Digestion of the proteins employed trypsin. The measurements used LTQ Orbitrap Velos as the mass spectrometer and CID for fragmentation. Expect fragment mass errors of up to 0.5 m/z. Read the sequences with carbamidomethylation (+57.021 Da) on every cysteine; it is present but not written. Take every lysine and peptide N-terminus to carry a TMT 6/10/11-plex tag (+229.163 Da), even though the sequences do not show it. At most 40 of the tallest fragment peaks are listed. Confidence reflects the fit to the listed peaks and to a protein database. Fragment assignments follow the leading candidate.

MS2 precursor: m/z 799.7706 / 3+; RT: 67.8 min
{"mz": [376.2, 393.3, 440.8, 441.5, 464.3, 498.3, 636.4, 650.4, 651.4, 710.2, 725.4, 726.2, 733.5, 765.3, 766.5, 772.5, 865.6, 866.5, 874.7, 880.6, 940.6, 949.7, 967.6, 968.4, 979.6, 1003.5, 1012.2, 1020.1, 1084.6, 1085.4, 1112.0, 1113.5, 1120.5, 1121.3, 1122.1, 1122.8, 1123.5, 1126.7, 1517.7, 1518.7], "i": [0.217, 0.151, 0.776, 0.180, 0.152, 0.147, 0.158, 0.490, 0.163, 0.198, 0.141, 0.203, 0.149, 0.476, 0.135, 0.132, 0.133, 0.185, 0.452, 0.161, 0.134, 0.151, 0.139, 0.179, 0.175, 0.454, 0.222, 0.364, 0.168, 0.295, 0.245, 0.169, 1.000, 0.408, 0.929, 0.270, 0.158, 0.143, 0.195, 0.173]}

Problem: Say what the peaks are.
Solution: 440.8 -> y3²⁺ | 650.4 -> b4 | 1003.5 -> y13²⁺ | 874.7 -> y10²⁺ | 376.2 -> y1 | 710.2 -> y7²⁺ | 1517.7 -> b11 | 866.5 -> b6 | 979.6 -> b7 | 1518.7 -> b11 13C | 651.4 -> b4 13C | 880.6 -> y3 | 636.4 -> y6²⁺ | 464.3 -> b2 | 393.3 -> b1 | 733.5 -> y2 | 498.3 -> y4²⁺ | 1126.7 -> b8 | 967.6 -> y12²⁺ | 865.6 -> y10-H2O²⁺

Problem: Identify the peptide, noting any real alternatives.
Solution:
* YAADESLFFEDFKK [0.99]

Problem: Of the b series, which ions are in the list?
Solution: b1, b2, b4, b6, b7, b8 and b11.

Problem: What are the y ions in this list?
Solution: y1, y2, y3, y4, y6, y7, y10, y12 and y13.